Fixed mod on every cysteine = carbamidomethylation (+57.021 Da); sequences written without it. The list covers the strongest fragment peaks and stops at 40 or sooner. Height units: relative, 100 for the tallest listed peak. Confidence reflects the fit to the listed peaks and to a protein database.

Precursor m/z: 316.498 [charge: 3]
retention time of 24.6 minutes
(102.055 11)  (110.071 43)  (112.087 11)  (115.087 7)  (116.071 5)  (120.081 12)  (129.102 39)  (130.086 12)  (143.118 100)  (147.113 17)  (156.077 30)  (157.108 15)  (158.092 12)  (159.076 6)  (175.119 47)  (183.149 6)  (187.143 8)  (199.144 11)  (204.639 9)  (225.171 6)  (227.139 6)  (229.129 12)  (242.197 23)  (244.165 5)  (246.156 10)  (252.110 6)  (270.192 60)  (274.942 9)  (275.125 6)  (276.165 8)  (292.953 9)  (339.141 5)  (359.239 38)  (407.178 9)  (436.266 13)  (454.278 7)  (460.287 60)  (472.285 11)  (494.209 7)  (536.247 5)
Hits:
1. RLPSSGGHH (confidence 99%)
Mods: none; Chemical formula: C39H62N16O12; Monoisotopic mass: 946.4733 Da; Share of listed intensity explained: 37%; Bond coverage: 4 of 8; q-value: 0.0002; Protein: Cytochrome c oxidase subunit Vb (D9Q98_003078, A0A9D4TUL6); Position in protein: 133-141; Observed mass: 946.472 Da
What each peak is: 156.077: y1+ | 407.178: y4+ | 494.209: y5+ | 270.192: b2+ | 454.278: b4+ | 275.125: y2-H2O+ | 175.119: b3-H2O++ | 436.266: b4-H2O+ | 242.197: a2+ | 252.110: internal GGH | 339.141: internal SGGH | 110.071: imm. H | 112.087: imm. R-NH3

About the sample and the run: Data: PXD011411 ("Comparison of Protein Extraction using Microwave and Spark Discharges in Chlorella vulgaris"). Biological source: Chlorella vulgaris. Sample details: material: whole cells; treatment: spark discharge; extract: pellet; time: directly processed. Proteolysis was carried out with trypsin. Note that the data were acquired on Q Exactive with HCD fragmentation.